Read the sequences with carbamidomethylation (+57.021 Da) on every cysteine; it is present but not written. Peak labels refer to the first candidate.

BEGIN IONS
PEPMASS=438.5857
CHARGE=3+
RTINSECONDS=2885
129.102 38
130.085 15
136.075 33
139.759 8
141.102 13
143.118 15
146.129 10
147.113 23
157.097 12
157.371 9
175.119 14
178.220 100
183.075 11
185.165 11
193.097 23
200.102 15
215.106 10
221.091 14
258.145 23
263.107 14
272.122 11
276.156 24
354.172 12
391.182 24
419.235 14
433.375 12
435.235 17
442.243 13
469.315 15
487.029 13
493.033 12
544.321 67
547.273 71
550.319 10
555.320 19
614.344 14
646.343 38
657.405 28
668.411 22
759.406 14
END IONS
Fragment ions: 129.102: y1-H2O | 130.085: y1-NH3 | 147.113: y1 | 183.075: b2-NH3 | 200.102: b2 | 258.145: y2-H2O | 272.122: int GVD | 276.156: y2 | 391.182: y3 | 442.243: b3 | 469.315: int K[GG]LL | 547.273: y5 | 555.320: b4 | 646.343: y6 | 668.411: b5
Call: AQK[GG]LLVGVDEK
Probability: 0.99
Chemical formula: C57H100N16O19 | Theoretical neutral mass: 1312.7351 Da | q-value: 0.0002 | Order not shown by the fragments: A1-Q2, G7-V8

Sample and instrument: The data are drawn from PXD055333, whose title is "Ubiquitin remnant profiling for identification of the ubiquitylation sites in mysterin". organism=Homo sapiens. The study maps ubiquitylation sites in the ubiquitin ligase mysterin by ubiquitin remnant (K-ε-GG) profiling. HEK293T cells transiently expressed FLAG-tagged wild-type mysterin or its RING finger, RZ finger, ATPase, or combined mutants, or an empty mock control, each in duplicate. Sample details: strain: HEK293T; material: cells; genotype: mysterin RING finger and ATPase mutant (H4014N/K2426A/K2775A) overexpression; extract: K-ε-GG ubiquitin remnant peptide enrichment. Digestion of the proteins employed trypsin. Mass spectrometer: Orbitrap Fusion Lumos. Fragmentation method: HCD.